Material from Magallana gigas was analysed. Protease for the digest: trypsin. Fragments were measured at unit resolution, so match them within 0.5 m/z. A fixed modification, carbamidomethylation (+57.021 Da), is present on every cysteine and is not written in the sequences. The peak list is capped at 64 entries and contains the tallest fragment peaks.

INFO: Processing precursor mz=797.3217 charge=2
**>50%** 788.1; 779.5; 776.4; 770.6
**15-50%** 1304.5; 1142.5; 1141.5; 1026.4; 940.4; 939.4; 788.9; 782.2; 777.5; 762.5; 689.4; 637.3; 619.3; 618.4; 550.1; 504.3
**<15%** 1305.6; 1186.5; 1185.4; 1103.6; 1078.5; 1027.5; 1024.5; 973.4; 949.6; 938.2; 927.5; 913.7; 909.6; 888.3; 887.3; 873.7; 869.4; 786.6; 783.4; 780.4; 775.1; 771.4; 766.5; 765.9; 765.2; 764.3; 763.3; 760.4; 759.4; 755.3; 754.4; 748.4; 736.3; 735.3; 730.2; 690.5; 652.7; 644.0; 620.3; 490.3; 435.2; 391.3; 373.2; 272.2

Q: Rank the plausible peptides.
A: ECYDSYSANLEDK (almost certain)

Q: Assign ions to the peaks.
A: 391.3 y3, 504.3 y4, 618.4 y5, 689.4 y6, 776.4 y7, 939.4 y8, 1026.4 y9, 1141.5 y10, 1304.5 y11, 652.7 y11 2+, 373.2 y3-H2O, 759.4 y7-NH3, 272.2 b2-H2O, 435.2 b3-H2O, 550.1 b4-H2O, 637.3 b5-H2O, 887.3 b7-H2O, 1185.4 b10-H2O, 788.1 parent-H2O 2+, 690.5 y6 iso1, 777.5 y7 iso1, 940.4 y8 iso1, 1027.5 y9 iso1, 1142.5 y10 iso1, 1186.5 b10-H2O iso1, 1305.6 y11 iso1

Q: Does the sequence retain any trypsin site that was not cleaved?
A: No missed sites.